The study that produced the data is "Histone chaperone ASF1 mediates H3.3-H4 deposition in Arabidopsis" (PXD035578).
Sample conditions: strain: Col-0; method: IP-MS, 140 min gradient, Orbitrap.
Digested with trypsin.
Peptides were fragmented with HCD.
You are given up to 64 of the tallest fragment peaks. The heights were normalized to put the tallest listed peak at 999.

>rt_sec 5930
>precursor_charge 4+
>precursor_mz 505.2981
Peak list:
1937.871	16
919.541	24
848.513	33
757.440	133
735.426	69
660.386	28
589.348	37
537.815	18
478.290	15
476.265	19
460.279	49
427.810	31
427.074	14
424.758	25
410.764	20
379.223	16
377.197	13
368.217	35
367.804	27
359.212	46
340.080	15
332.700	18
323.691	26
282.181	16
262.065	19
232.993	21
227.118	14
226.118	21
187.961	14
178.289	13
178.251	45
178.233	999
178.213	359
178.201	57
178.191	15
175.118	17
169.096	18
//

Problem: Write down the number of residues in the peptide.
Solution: 20 residues in total.

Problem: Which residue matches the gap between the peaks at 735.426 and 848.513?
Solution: The residue mass of leucine or isoleucine (L/I) is 113.084, which matches the gap of 113.087.

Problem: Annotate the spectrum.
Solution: y1 = 175.118; int. PAL = 282.181; b6-H2O++ = 323.691; b6++ = 332.700; b7-H2O++ = 359.212; b7++ = 368.217; y3 = 377.197; y7++ = 379.223; b8++ = 424.758; b9++ = 460.279; y4 = 476.265; b4 = 478.290; y5 = 589.348; y6 = 660.386; b7 = 735.426; y7 = 757.440; b8 = 848.513; b9 = 919.541

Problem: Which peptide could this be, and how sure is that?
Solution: RHAIVSAIAATAVPALVMAR, probability 0.99

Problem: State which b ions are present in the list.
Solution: b4, b6, b7, b8 and b9.

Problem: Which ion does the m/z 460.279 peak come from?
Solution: The ion b9++ gives the peak at m/z 460.279; it corresponds to the first 9 residues (RHAIVSAIA), charge 2+.